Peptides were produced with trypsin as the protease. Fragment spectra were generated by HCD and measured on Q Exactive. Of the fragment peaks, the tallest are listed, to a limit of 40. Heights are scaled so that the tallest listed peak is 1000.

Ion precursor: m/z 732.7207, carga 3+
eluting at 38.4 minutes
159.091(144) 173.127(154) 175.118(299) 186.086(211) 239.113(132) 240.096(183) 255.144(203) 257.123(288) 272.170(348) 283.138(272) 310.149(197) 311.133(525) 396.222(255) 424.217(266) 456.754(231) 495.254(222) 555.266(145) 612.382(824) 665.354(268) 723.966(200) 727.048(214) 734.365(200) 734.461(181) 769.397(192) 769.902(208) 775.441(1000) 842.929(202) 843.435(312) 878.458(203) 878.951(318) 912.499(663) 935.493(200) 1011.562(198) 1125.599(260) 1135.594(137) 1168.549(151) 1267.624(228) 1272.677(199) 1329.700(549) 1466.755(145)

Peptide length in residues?
A total of 21 residues.

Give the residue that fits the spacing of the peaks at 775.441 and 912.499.
Delta = 137.058; match: histidine (H) (residue mass 137.059).

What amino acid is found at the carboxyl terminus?
R (arginine).

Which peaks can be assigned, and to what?
  175.12 y1 +R
  272.17 y2 +P
  612.38 y6
  775.44 y7 +Y
  912.50 y8 +H
  456.75 y8++
  1011.56 y9 +V
  1125.60 y10 +N
  1272.68 y11 +F
  1329.70 y12 +G
  665.35 y12++
  1466.76 y13 +H
  769.40 y14++ +A
  842.93 y15++ +F
  878.46 y16++ +A
  186.09 b2 +QG
  257.12 b3 +A
  255.14 y2-NH3
  239.11 b3-H2O
  240.10 b3-NH3
  310.15 b4-H2O
  311.13 b4-NH3
  424.22 b5-NH3
  495.25 b6-NH3
  1168.55 b12-NH3
  1267.62 b13-NH3
  769.90 y14++ isotope
  843.44 y15++ isotope

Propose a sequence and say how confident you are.
QGAALAFAHGFNVHYGAVIPR
Match probability: 99%
Also possible: none in contention

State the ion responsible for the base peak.
m/z 775.441 is y7: the last 7 residues (YGAVIPR), charge 1+.

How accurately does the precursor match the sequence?
The deviation from the calculated m/z of 732.7202 is +0.7 ppm.

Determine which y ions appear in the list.
y1, y2, y6, y7, y8, y9, y10, y11, y12, y13, y14, y15 and y16.

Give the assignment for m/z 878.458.
m/z 878.458, ion y16++, the last 16 residues (AFAHGFNVHYGAVIPR), charge 2+.